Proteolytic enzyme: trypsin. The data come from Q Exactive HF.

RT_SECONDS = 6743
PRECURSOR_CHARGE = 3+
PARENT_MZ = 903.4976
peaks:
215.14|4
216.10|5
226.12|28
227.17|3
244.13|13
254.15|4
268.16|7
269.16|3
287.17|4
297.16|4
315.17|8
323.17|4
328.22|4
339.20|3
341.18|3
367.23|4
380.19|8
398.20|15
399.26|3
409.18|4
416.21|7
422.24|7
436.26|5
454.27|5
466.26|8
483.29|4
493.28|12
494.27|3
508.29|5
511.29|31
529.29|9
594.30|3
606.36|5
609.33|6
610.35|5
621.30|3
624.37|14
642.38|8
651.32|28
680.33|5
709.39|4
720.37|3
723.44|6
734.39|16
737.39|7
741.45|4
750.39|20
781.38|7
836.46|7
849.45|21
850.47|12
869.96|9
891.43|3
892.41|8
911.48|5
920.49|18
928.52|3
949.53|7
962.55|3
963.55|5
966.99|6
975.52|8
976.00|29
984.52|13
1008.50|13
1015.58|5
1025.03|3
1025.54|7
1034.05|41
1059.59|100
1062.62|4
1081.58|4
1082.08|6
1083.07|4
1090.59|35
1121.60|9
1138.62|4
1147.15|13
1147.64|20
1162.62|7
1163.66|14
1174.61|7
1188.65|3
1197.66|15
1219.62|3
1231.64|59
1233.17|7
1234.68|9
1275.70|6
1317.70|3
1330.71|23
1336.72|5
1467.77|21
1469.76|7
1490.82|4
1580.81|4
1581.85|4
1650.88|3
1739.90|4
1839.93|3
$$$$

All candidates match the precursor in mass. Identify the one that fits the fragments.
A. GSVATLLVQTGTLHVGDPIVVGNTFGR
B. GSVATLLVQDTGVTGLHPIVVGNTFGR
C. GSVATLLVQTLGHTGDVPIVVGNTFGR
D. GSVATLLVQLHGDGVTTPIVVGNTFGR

Which one? A, GSVATLLVQTGTLHVGDPIVVGNTFGR.

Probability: 99%
Labelled peaks: 215.14 [int(TL)] | 216.10 [int(NT)] | 226.12 [b_3-H2O] | 227.17 [int(LL)] | 244.13 [b_3] | 287.17 [a_4] | 297.16 [b_4-H2O] | 315.17 [b_4] | 328.22 [int(TLL)] | 398.20 [b_5-H2O] | 399.26 [int(ATLL)] | 416.21 [b_5] | 511.29 [b_6-H2O] | 529.29 [b_6] | 594.30 [y_5] | 624.37 [b_7-H2O] | 642.38 [b_7] | 651.32 [y_6] | 723.44 [b_8-H2O] | 734.39 [y_14^2] | 741.45 [b_8] | 750.39 [y_7] | 849.45 [y_8] | 869.96 [y_17^2] | 911.48 [y_18-H2O^2] | 920.49 [y_18^2] | 962.55 [y_9] | 975.52 [y_19-H2O^2] | 976.00 [y_19-NH3^2] | 984.52 [y_19^2] | 1025.03 [y_20-H2O^2] | 1025.54 [y_20-NH3^2] | 1034.05 [y_20^2] | 1059.59 [y_10] | 1081.58 [y_21-H2O^2] | 1082.08 [y_21-NH3^2] | 1090.59 [y_21^2] | 1138.62 [y_22-NH3^2] | 1147.15 [y_22^2] | 1147.64 [y_22^2 iso1] | 1174.61 [y_11] | 1188.65 [y_23-H2O^2] | 1197.66 [y_23^2] | 1231.64 [y_12] | 1233.17 [y_24^2] | 1317.70 [y_26-NH3^2] | 1330.71 [y_13] | 1467.77 [y_14]